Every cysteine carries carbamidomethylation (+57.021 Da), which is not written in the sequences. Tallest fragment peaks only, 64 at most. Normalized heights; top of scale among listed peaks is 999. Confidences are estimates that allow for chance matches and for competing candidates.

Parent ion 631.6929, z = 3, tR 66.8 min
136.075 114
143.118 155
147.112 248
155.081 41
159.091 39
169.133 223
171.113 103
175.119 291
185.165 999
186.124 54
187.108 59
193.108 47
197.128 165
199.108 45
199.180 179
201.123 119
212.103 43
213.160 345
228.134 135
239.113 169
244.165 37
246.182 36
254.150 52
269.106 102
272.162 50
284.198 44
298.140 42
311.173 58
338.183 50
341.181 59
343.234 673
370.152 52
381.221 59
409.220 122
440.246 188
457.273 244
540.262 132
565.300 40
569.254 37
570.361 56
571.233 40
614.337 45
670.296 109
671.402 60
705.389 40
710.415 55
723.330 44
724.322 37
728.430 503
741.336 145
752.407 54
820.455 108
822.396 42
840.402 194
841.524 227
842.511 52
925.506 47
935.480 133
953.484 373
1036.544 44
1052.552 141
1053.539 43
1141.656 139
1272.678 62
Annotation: internal VA-CO = 143.118, y1+ = 147.112, internal PV-CO = 169.133, internal VA = 171.113, a2+ = 185.165, internal PV = 197.128, internal VT = 201.123, internal NP = 212.103, b2+ = 213.160, internal IN = 228.134, internal TH = 239.113, y2+ = 246.182, internal AVT-H2O = 254.150, internal HM = 269.106, internal AVT = 272.162, b3+ = 284.198, internal NPV = 311.173, internal VTH = 338.183, y3+ = 343.234, internal THM = 370.152, internal AVTH = 409.220, y4-NH3+ = 440.246, y4+ = 457.273, y5+ = 570.361, y6+ = 671.402, y13++ = 705.389, y7-H2O+ = 710.415, y7+ = 728.430, b7+ = 752.407, y8+ = 841.524, b9-H2O+ = 935.480, b9+ = 953.484, b10+ = 1052.552, y11+ = 1141.656, y12+ = 1272.678
Top candidate: LVAVTHMSNVLGTINPVK (prob. 99%)
Mods: none
Molecular formula: C84H145N23O24S
Intensity explained: 74%
Backbone bonds with an ion: 14 of 17
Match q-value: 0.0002
Protein match: cysteine desulfurase (SAMN04488557_0947, A0A1I7N0K4)
Measured neutral mass: 1892.057 Da
Order not shown by the fragments: L1-V2, V4-T5, S8-N9

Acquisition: The sample was prepared from Hyphomicrobium sp. MC8b. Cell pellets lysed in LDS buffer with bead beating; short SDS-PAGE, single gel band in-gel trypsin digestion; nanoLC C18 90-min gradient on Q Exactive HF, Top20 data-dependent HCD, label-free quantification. Recorded for this sample: strain: MC8b; material: cells; medium: mineral minimal medium; time: exponential phase; genome: PRJEB40967. Proteolysis: trypsin. The spectra were recorded on Q Exactive HF.